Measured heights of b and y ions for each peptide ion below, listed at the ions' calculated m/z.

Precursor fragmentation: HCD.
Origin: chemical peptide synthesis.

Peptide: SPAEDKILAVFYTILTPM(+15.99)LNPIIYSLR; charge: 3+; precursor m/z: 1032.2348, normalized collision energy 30
175.119(104) = y1 | 185.092(26) = b2 | 256.129(20) = b3 |
288.203(25) = y2 | 375.235(116) = y3 | 385.172(60) = b4 |
500.199(28) = b5 | 512.787(83) = b10++ | 538.298(225) = y4 |
586.322(168) = b11++ | 628.294(25) = b6 | 651.382(145) = y5 |
666.871(473) = y11++ | 667.853(195) = b12++ | 717.395(133) = y12++ |
718.377(271) = b13++ | 741.378(128) = b7 | 831.461(28) = b15++ |
854.462(177) = b8 | 861.519(406) = y7 | 881.985(72) = b16++ |
925.499(172) = b9 | 975.562(226) = y8 | 1024.567(444) = b10 |
1088.646(143) = y9 | 1171.636(169) = b11 | 1332.734(1000) = y11 |
1433.782(305) = y12 | 1435.747(125) = b13 | 1546.866(135) = y13 |
1548.831(60) = b14

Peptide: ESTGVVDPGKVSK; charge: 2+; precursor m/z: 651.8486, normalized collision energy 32
147.113(36) = y1 | 217.082(40) = b2 | 234.145(87) = y2 |
308.195(15) = y6++ | 318.130(9) = b3 | 333.213(54) = y3 |
365.708(6) = y7++ | 375.151(66) = b4 | 415.243(21) = y8++ |
461.308(19) = y4 | 464.777(18) = y9++ | 474.219(59) = b5 |
493.287(43) = y10++ | 518.330(23) = y5 | 543.811(82) = y11++ |
573.288(12) = b6 | 587.327(33) = y12++ | 615.382(1000) = y6 |
688.315(22) = b7 | 730.409(198) = y7 | 829.478(284) = y8 |
928.546(59) = y9 | 970.484(4) = b10 | 985.568(112) = y10 |
1069.552(13) = b11 | 1086.615(43) = y11 | 1156.584(7) = b12 |
1173.647(4) = y12

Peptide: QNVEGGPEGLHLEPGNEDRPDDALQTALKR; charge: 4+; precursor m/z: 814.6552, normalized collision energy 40
175.119(891) = y1 | 243.109(446) = b2 | 244.171(16) = y4++ |
294.695(10) = y5++ | 303.214(88) = y2 | 342.177(136) = b3 |
416.298(61) = y3 | 487.335(89) = y4 | 528.241(25) = b5 |
585.263(9) = b6 | 588.383(120) = y5 | 614.338(33) = y11++ |
632.657(11) = y17+++ | 692.389(364) = y12++ | 716.441(82) = y6 |
749.902(156) = y13++ | 759.052(80) = y20+++ | 814.424(68) = y14++ |
815.754(21) = y22+++ | 829.525(43) = y7 | 871.445(22) = y15++ |
891.119(31) = y24+++ | 899.956(71) = y16++ | 900.562(426) = y8 |
910.126(20) = y25+++ | 929.134(45) = y26+++ | 948.482(1000) = y17++ |
1013.003(227) = y18++ | 1015.589(277) = y9 | 1069.545(326) = y19++ |
1130.616(42) = y10 | 1138.075(222) = y20++ | 1194.617(27) = y21++ |
1223.128(68) = y22++ | 1227.669(209) = y11 | 1287.649(22) = y23++ |
1383.770(19) = y12

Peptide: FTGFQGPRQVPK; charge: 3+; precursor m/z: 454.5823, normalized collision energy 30
147.113(102) = y1 | 244.166(692) = y2 | 249.123(127) = b2 |
306.145(10) = b3 | 343.234(20) = y3 | 391.238(49) = y7++ |
455.267(100) = y8++ | 528.801(99) = y9++ | 557.312(1000) = y10++ |
607.836(702) = y11++ | 724.446(55) = y6 | 781.468(142) = y7 |
909.526(53) = y8

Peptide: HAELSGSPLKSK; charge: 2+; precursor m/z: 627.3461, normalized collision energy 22
209.103(833) = b2 | 234.145(312) = y2 | 338.146(165) = b3 |
451.230(298) = b4 | 538.262(145) = b5 | 554.293(176) = b11++ |
595.283(115) = b6 | 716.430(156) = y7 | 803.462(382) = y8 |
916.546(187) = y9 | 1020.547(370) = b10 | 1045.589(1000) = y10 |
1116.626(125) = y11

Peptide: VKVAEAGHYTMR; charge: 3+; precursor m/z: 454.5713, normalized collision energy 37
175.119(979) = y1 | 228.171(168) = b2 | 306.159(84) = y2 |
354.168(395) = y5++ | 382.679(235) = y6++ | 407.207(432) = y3 |
418.198(446) = y7++ | 482.719(124) = y8++ | 518.237(366) = y9++ |
567.772(67) = y10++ | 570.270(1000) = y4 | 707.329(235) = y5 |
764.351(697) = y6 | 835.388(697) = y7 | 964.431(428) = y8 |
1035.468(455) = y9

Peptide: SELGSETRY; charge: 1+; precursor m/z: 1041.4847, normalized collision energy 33
217.082(179) = b2 | 330.166(56) = b3 | 338.182(101) = y2 |
387.187(145) = b4 | 439.230(852) = y3 | 474.219(39) = b5 |
568.273(51) = y4 | 603.262(59) = b6 | 655.305(39) = y5 |
704.310(46) = b7 | 712.326(74) = y6 | 825.410(1000) = y7 |
860.411(380) = b8

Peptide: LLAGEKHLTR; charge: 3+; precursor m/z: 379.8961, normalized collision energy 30
175.119(266) = y1 | 227.175(99) = b2 | 263.658(119) = y4++ |
276.167(142) = y2 | 327.706(130) = y5++ | 389.251(225) = y3 |
392.227(36) = y6++ | 420.738(346) = y7++ | 456.257(1000) = y8++ |
482.285(60) = b9++ | 526.310(616) = y4 | 654.405(174) = y5 |
783.447(34) = y6 | 840.469(145) = y7 | 911.506(46) = y8